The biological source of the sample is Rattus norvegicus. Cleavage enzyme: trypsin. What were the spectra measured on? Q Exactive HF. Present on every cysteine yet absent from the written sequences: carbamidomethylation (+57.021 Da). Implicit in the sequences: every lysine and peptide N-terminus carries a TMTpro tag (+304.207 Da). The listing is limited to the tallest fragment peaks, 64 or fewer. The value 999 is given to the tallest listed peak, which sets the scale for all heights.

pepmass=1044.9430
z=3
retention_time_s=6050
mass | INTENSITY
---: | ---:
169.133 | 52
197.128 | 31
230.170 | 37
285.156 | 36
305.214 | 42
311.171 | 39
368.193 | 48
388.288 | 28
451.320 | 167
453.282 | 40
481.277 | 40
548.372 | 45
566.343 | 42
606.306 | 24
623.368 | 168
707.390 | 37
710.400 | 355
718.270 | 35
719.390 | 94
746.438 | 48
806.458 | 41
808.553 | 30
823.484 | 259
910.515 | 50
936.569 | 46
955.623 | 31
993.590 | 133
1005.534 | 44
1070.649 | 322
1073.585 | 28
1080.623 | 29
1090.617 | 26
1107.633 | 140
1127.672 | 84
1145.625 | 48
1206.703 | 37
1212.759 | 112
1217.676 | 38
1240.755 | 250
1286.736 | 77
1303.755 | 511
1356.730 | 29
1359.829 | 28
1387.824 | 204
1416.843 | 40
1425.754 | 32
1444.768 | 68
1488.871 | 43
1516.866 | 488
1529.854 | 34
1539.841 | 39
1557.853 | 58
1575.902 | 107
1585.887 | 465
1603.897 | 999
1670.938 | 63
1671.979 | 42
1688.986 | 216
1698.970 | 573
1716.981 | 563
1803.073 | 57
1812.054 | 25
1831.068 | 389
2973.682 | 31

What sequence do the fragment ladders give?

The precursor has m/z 1044.9430 and charge 3+, which gives a neutral mass of 3131.807 Da.

y-ion ladder, read starting at the C-terminus, from H2O plus a proton (19.018):
y1 451.320: +432.302 = K(+304.21)
y2 566.343: +115.023 = D
y3 623.368: +57.025 = G
y4 710.400: +87.032 = S
y5 823.484: +113.084 = L/I
y6 936.569: +113.085 = L/I
y7 993.590: +57.021 = G
y8 1107.633: +114.043 = N
y9 1206.703: +99.070 = V
y10 1303.755: +97.052 = P
y11 1416.843: +113.088 = L/I
Spacing between the final y ion and MH+: 1715.97 = a gap, not read here

Beginning at a proton (1.007), read the b ions from the N-terminus:
b2 808.553: +807.546 = tentatively A + K(+304.21), after taking off the terminal +304.21, order unknown
b3 955.623: +147.070 = F
b4 1070.649: +115.026 = D
b5 1127.672: +57.023 = G
b6 1240.755: +113.083 = L/I
b7 1387.824: +147.069 = F
b8 1516.866: +129.042 = E
b9 1603.897: +87.031 = S
b10 1716.981: +113.084 = L/I

That gives (807.546 Da)FDGLFESLLPVNGLLSGDK; these steps do not settle the rest. Mass does not tell L from I, so L stands for either.

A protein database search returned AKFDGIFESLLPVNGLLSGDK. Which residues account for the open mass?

807.546 = (tmtpro)-AK(tmtpro) (calculated 807.546)
The whole peptide comes to 3131.805 Da, against 3131.807 measured.

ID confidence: firm
Labelled peaks: int(PV-CO) at 169.133; int(PV) at 197.128; int(NGL) at 285.156; tag ion at 305.214; int(PVN) at 311.171; int(PVNG) at 368.193; y(1) at 451.320; int(PVNGL) at 481.277; y(2) at 566.343; y(3) at 623.368; y(4) at 710.400; y(5)-NH3 at 806.458; b(2) at 808.553; y(5) at 823.484; y(6) at 936.569; b(3) at 955.623; y(7) at 993.590; b(4) at 1070.649; y(8)-NH3 at 1090.617; y(8) at 1107.633; b(5) at 1127.672; y(9) at 1206.703; a(6) at 1212.759; b(6) at 1240.755; y(10)-NH3 at 1286.736; y(10) at 1303.755; a(7) at 1359.829; b(7) at 1387.824; y(11) at 1416.843; a(8) at 1488.871; b(8) at 1516.866; a(9) at 1575.902; b(9)-H2O at 1585.887; b(9) at 1603.897; a(10) at 1688.986; b(10)-H2O at 1698.970; b(10) at 1716.981; b(11)-H2O at 1812.054